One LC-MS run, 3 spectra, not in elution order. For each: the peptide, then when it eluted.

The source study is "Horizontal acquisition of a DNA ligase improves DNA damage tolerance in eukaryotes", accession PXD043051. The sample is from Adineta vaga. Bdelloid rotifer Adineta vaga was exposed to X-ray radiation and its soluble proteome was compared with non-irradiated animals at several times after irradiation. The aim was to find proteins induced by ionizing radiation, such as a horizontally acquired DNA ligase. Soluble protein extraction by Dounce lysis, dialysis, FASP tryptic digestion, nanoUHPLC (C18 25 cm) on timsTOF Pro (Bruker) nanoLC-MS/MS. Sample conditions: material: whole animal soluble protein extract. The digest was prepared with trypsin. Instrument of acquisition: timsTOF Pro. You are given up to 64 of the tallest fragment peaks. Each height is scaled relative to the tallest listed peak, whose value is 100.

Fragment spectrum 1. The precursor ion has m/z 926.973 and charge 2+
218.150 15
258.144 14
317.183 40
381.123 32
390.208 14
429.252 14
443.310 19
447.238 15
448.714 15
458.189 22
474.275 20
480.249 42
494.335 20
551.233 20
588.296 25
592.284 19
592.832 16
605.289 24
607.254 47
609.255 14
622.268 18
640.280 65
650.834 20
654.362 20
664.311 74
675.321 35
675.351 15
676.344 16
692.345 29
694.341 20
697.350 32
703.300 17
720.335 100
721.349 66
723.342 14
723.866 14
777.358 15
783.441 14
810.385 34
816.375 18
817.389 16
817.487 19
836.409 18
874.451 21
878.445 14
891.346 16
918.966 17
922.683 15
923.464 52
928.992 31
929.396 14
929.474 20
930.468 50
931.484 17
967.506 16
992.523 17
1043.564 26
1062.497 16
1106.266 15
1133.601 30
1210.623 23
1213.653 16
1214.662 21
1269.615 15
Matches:
1. LFEC[+57.0215]GLPILGIC[+57.0215]YGLQ - 99%
Fragment matches:
218.150 15 n/a
258.144 14 n/a
317.183 40 y3
381.123 32 C[+57.0215]YG internal
390.208 14 b3
429.252 14 n/a
443.310 19 n/a
447.238 15 n/a
448.714 15 n/a
458.189 22 n/a
474.275 20 n/a
480.249 42 y4
494.335 20 PILGI internal
551.233 20 n/a
588.296 25 n/a
592.284 19 n/a
592.832 16 n/a
605.289 24 n/a
607.254 47 b5
609.255 14 n/a
622.268 18 n/a
640.280 65 y5
650.834 20 n/a
654.362 20 PILGIC[+57.0215] internal
664.311 74 n/a
675.321 35 n/a
675.351 15 n/a
676.344 16 n/a
692.345 29 a6
694.341 20 n/a
697.350 32 n/a
703.300 17 n/a
720.335 100 b6
721.349 66 n/a
723.342 14 n/a
723.866 14 n/a
777.358 15 n/a
783.441 14 n/a
810.385 34 y7
816.375 18 n/a
817.389 16 b7
817.487 19 n/a
836.409 18 n/a
874.451 21 n/a
878.445 14 n/a
891.346 16 n/a
918.966 17 n/a
922.683 15 n/a
923.464 52 y8
928.992 31 n/a
929.396 14 n/a
929.474 20 n/a
930.468 50 b8
931.484 17 n/a
967.506 16 n/a
992.523 17 n/a
1043.564 26 b9
1062.497 16 n/a
1106.266 15 n/a
1133.601 30 y10
1210.623 23 n/a
1213.653 16 b11
1214.662 21 b11 isotope
1269.615 15 n/a
RT: 98.3 min

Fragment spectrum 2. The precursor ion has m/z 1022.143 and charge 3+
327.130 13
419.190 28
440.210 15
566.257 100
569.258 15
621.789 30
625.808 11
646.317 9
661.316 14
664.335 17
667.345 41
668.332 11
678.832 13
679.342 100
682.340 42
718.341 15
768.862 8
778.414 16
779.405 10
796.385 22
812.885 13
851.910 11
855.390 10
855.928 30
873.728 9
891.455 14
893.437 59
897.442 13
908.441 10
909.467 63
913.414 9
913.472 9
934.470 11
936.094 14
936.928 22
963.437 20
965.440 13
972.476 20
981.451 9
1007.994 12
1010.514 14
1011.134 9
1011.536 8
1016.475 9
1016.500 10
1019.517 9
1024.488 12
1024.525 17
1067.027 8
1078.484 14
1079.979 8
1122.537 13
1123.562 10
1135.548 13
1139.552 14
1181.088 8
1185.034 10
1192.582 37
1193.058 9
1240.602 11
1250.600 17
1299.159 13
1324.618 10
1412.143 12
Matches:
1. EIPDNINITETSNSTNEGLEDVIFDER - 99%
Fragment matches:
327.130 13 PDN internal
419.190 28 y3
440.210 15 n/a
566.257 100 y4
569.258 15 b5
621.789 30 n/a
625.808 11 n/a
646.317 9 n/a
661.316 14 y11^2+
664.335 17 b6-H2O
667.345 41 PDNINI internal
668.332 11 n/a
678.832 13 n/a
679.342 100 y5
682.340 42 b6
718.341 15 y12^2+
768.862 8 y13^2+
778.414 16 y6
779.405 10 n/a
796.385 22 b7
812.885 13 n/a
851.910 11 n/a
855.390 10 n/a
855.928 30 n/a
873.728 9 n/a
891.455 14 b8-H2O
893.437 59 y7
897.442 13 n/a
908.441 10 n/a
909.467 63 b8
913.414 9 n/a
913.472 9 n/a
934.470 11 n/a
936.094 14 n/a
936.928 22 n/a
963.437 20 y17^2+
965.440 13 n/a
972.476 20 n/a
981.451 9 n/a
1007.994 12 n/a
1010.514 14 b9
1011.134 9 n/a
1011.536 8 n/a
1016.475 9 precursor-NH3^3+
1016.500 10 n/a
1019.517 9 n/a
1024.488 12 n/a
1024.525 17 n/a
1067.027 8 n/a
1078.484 14 y19^2+
1079.979 8 n/a
1122.537 13 b10-NH3
1123.562 10 n/a
1135.548 13 y9
1139.552 14 b10
1181.088 8 n/a
1185.034 10 n/a
1192.582 37 y10
1193.058 9 n/a
1240.602 11 b11
1250.600 17 n/a
1299.159 13 n/a
1324.618 10 n/a
1412.143 12 n/a
RT: 85.4 min

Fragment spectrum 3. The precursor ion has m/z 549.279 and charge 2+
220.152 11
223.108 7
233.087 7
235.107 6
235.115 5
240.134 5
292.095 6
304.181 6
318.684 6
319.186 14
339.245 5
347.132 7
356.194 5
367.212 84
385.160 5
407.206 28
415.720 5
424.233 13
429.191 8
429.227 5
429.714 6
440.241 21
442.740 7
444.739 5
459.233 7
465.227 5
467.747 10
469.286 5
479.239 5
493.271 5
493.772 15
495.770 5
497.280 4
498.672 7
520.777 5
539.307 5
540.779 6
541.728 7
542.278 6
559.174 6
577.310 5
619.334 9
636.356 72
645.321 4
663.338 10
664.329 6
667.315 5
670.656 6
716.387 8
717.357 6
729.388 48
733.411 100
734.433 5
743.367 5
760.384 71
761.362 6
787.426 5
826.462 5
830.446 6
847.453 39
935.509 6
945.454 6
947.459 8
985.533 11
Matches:
1. YSNPPVHGAR - 99%
Fragment matches:
220.152 11 n/a
223.108 7 a2
233.087 7 n/a
235.107 6 n/a
235.115 5 n/a
240.134 5 n/a
292.095 6 n/a
304.181 6 n/a
318.684 6 y6^2+
319.186 14 n/a
339.245 5 n/a
347.132 7 b3-H2O
356.194 5 n/a
367.212 84 y7^2+
385.160 5 n/a
407.206 28 n/a
415.720 5 y8-NH3^2+
424.233 13 y8^2+
429.191 8 n/a
429.227 5 n/a
429.714 6 n/a
440.241 21 y4
442.740 7 n/a
444.739 5 n/a
459.233 7 y9-NH3^2+
465.227 5 n/a
467.747 10 y9^2+
469.286 5 n/a
479.239 5 n/a
493.271 5 n/a
493.772 15 n/a
495.770 5 n/a
497.280 4 n/a
498.672 7 n/a
520.777 5 n/a
539.307 5 y5
540.779 6 n/a
541.728 7 n/a
542.278 6 n/a
559.174 6 n/a
577.310 5 n/a
619.334 9 y6-NH3
636.356 72 y6
645.321 4 n/a
663.338 10 n/a
664.329 6 n/a
667.315 5 n/a
670.656 6 n/a
716.387 8 y7-NH3
717.357 6 n/a
729.388 48 n/a
733.411 100 y7
734.433 5 n/a
743.367 5 n/a
760.384 71 n/a
761.362 6 n/a
787.426 5 n/a
826.462 5 n/a
830.446 6 n/a
847.453 39 y8
935.509 6 n/a
945.454 6 n/a
947.459 8 n/a
985.533 11 n/a
RT: 4.5 min